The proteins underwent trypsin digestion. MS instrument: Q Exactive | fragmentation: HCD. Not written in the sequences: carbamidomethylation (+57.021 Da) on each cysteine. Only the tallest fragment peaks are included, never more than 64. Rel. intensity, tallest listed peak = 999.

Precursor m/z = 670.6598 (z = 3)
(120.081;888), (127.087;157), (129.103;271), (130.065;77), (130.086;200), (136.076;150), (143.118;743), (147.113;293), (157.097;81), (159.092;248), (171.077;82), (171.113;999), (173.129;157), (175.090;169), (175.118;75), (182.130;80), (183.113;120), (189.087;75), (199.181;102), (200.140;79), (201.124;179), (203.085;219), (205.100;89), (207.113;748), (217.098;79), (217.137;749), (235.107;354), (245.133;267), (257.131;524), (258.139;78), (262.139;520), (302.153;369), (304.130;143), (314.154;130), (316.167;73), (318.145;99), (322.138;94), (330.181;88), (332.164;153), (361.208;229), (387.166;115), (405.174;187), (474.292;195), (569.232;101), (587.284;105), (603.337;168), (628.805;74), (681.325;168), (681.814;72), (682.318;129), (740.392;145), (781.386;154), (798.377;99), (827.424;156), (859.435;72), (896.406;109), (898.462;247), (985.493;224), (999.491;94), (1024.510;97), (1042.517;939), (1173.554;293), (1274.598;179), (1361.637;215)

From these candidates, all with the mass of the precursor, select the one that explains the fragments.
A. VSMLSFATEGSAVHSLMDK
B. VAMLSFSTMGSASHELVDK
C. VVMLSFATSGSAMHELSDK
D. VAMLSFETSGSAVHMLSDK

Answer: B (VAMLSFSTMGSASHELVDK). Matching the b and y ions to the spectrum gives 6 for A, 18 for B, 4 for C and 8 for D.

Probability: 99%
Annotation:
171.11: b2
1042.52: y10
120.08: F immonium
217.14: internal-ML-CO
207.11: internal-SF-CO
143.12: a2
262.14: y2
302.15: b3
235.11: internal-SF
147.11: y1
1173.55: y11
129.10: y1-H2O
245.13: internal-ML
898.46: y8
361.21: y3
985.49: y9
203.09: internal-AM
1361.64: y13
130.09: y1-NH3
474.29: y4
201.12: internal-LS
1274.60: y12
175.09: internal-AM-CO
603.34: y5
681.33: y13 2+
173.13: internal-LS-CO
827.42: y7
332.16: internal-MLS
740.39: y6
304.13: internal-SFS-H2O
314.15: internal-MLS-H2O
183.11: internal-LS-H2O
587.28: y11 2+
798.38: y15 2+
1024.51: y10-H2O
322.14: internal-SFS
171.08: internal-ST-H2O
217.10: internal-SF-H2O
189.09: internal-ST
628.81: y12-H2O 2+
316.17: internal-AML